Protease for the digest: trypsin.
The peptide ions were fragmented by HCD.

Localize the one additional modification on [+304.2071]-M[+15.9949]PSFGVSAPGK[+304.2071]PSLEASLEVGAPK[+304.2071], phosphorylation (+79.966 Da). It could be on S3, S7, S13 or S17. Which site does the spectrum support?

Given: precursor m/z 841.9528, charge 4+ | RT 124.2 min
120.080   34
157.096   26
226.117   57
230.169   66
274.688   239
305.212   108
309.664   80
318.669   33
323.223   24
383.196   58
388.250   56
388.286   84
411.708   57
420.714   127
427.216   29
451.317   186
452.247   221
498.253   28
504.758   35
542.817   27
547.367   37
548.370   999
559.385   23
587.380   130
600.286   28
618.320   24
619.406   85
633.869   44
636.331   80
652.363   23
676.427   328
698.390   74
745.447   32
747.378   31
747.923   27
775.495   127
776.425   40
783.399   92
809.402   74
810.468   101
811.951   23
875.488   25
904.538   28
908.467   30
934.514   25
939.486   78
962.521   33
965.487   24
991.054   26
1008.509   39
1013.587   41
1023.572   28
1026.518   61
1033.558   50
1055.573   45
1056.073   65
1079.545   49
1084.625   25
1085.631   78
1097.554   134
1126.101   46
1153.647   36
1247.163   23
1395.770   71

b13++ at 934.514, b14++ at 991.054 and b15++ at 1055.573 will fit S17 but will not fit S13. ion(s): b7+ at 1026.518, b15++ at 1055.573 and b8+ at 1097.554 | fits: S17 | does not fit: S7. The site that agrees with b3+ at 636.331, b4+ at 783.399 and b8+ at 1097.554 is S17 and not S3. So it is S17: [+304.2071]-M[+15.9949]PSFGVSAPGK[+304.2071]PSLEAS[+79.9663]LEVGAPK[+304.2071].

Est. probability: 0.98
Assigned peaks: imm F at 120.080 | int(GV) at 157.096 | int(APG) at 226.117 | y2++ at 274.688 | tag ion at 305.212 | y5++ at 388.250 | int(PSLE) at 427.216 | y1+ at 451.317 | b1+ at 452.247 | int(PSLEA) at 498.253 | y2+ at 548.370 | int(PGK[+304.2071]) at 587.380 | b3-H2O+ at 618.320 | y3+ at 619.406 | b3+ at 636.331 | y4+ at 676.427 | y5+ at 775.495 | b5-CH4SO+ at 776.425 | b4+ at 783.399 | b6-CH4SO+ at 875.488 | y6+ at 904.538 | b13++ at 934.514 | b6+ at 939.486 | b7-CH4SO+ at 962.521 | b14++ at 991.054 | b7-H2O+ at 1008.509 | b7+ at 1026.518 | b8-CH4SO+ at 1033.558 | b15++ at 1055.573 | b15++ M+1 at 1056.073 | b8-H2O+ at 1079.545 | y16-H3PO4++ at 1085.631 | b8+ at 1097.554 | y16-NH3++ at 1126.101